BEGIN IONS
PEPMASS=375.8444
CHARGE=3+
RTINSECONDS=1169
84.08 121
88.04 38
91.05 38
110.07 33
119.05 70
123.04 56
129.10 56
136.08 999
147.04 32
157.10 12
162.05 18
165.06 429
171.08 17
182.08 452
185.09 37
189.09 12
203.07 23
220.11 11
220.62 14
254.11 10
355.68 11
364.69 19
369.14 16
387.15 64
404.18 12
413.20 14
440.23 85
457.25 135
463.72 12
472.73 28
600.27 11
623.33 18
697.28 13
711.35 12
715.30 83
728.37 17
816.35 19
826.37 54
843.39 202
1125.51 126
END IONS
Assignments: y1 +Y (182.08); b4 (457.25); b7 +PSS (728.37); b7++ (364.69); b8 +D (843.39); b9++ +T (472.73); b4-NH3 (440.23); b4-NH3++ (220.62); b7-NH3 (711.35); b7-H2O++ (355.68); b8-NH3 (826.37); b8-H2O++ (413.20); b9-H2O++ (463.72); precursor (1125.51); PS-CO internal (157.10); PS internal (185.09); SD internal (203.07); DPSS internal (387.15); imm. D (88.04); imm. Y (136.08)
Shortlist:
#1 KGRDPSSDTY (0.90)
Modified residues: none
Formula: C46H72N14O19
Calculated monoisotopic mass: 1124.5098 Da
Error: +1.4 ppm
Share of listed intensity explained: 69%
Bond coverage: 4 of 9
Source protein: SUMO-activating enzyme subunit 1 (SAE1, Q9UBE0)
Position in protein: 253-262
Species: Homo sapiens
Measured neutral mass: 1124.511 Da
Stretches of unproven order: K1-D4, P5-S7

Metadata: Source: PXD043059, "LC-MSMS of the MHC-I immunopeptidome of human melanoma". Origin (species): Homo sapiens. The sample: extract: MHC class I immunoprecipitated peptides. The peptides were not produced by a protease digestion step. Acquired on orbitrap.